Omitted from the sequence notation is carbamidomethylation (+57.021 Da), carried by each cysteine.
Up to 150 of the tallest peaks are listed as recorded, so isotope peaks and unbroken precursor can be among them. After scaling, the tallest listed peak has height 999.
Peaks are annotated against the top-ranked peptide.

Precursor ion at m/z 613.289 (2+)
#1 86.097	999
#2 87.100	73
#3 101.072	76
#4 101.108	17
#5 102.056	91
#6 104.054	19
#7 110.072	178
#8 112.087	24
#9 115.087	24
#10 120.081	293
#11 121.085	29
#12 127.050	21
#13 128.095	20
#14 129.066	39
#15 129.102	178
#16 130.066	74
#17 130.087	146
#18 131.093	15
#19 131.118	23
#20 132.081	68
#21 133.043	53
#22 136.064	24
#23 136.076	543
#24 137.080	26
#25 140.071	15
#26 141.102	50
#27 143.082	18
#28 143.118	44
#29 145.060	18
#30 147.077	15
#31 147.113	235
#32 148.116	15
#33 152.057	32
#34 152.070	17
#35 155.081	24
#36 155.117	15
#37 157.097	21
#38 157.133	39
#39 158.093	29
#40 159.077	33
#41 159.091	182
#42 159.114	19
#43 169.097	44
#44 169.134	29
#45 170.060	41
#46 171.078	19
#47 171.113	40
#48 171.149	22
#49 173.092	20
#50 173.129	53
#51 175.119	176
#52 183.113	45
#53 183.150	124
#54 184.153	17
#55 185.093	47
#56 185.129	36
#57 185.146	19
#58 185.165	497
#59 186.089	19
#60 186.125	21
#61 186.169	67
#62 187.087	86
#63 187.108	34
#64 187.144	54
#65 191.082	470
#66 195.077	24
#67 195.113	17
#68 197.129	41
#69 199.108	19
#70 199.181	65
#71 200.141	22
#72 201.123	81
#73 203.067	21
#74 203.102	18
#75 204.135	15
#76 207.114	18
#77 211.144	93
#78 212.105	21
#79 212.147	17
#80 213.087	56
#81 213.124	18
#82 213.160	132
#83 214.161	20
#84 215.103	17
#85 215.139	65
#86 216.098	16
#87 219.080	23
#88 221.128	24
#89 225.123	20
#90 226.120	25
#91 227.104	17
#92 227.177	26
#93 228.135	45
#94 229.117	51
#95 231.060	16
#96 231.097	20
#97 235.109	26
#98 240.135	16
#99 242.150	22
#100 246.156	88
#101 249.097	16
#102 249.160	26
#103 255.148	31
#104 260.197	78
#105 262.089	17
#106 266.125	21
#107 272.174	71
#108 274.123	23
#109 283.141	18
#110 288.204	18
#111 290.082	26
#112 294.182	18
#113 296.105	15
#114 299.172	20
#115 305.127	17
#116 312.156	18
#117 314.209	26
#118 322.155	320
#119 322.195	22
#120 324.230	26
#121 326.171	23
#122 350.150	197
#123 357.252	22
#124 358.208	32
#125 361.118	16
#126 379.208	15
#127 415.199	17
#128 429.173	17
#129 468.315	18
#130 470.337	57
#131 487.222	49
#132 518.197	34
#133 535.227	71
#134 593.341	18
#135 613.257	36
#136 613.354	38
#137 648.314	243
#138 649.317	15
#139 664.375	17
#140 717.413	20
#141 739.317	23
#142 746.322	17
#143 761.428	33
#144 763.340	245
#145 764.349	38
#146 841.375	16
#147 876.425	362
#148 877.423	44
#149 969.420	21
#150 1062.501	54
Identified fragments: y1 +R = 175.119 | y2 +A = 246.156 | y4 +CE = 535.227 | y5 +L = 648.314 | y6 +D = 763.340 | y7 +I = 876.425 | y8 +W = 1062.501 | b2 +YW = 350.150 | y1-NH3 = 158.093 | a2 = 322.155 | int ID-CO = 201.123 | int ID = 229.117 | int LC = 274.123 | int CE = 290.082 | int CEA = 361.118 | int WID = 415.199 | Imm-L/I = 86.097 | Imm-E = 102.056 | Imm-R-NH3 = 112.087 | Imm-C(cam) = 133.043 | Imm-Y = 136.076 | Imm-W = 159.091 | Imm-L/I isotope = 87.100 | Imm-Y isotope = 137.080 | y5 isotope = 649.317 | y6 isotope = 764.349 | y7 isotope = 877.423
ID: YWIDLCEAR
Match confidence: secure
Elemental formula: C55H80N14O16S
Theoretical neutral mass: 1224.5597 Da
Matched intensity: 42%
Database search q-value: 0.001
Observed mass: 1224.563 Da
Order not fixed by the main ion series: C6-E7

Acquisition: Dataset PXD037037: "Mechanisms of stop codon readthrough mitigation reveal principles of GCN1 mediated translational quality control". Species in the dataset: Caenorhabditis elegans and Homo sapiens. Protease: trypsin. These are HCD spectra acquired on Q Exactive HF.